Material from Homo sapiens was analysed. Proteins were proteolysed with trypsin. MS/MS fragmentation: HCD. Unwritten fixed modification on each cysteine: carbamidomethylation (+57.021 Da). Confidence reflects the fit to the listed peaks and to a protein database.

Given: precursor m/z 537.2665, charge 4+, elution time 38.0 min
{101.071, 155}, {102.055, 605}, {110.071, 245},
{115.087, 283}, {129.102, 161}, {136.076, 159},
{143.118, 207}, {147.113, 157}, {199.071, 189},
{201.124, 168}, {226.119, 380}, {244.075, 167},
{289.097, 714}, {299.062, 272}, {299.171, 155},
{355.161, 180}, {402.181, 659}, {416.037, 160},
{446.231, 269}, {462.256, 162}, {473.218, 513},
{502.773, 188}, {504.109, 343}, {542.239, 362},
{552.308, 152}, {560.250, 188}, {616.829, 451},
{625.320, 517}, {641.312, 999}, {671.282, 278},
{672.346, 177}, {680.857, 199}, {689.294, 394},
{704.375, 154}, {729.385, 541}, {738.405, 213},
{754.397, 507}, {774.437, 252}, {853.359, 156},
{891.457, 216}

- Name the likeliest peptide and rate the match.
  [Carbamyl]-MNLASEPQEVLHIGSAHNR (0.99)

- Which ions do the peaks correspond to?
  101.071 imm Q, 102.055 imm E, 110.071 imm H, 226.119 int(PQ), 289.097 b2, 299.171 int(NLA), 355.161 int(EPQ), 402.181 b3, 446.231 y8++, 473.218 b4, 502.773 y9++, 542.239 b5-H2O, 552.308 y10++, 560.250 b5, 616.829 y11++, 641.312 y6, 671.282 b6-H2O, 672.346 y12-NH3++, 680.857 y12++, 689.294 b6, 704.375 int(PQEVLH), 729.385 y13++, 754.397 y7, 891.457 y8

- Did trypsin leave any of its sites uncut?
  No, none.

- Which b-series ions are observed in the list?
  b2, b3, b4, b5 and b6.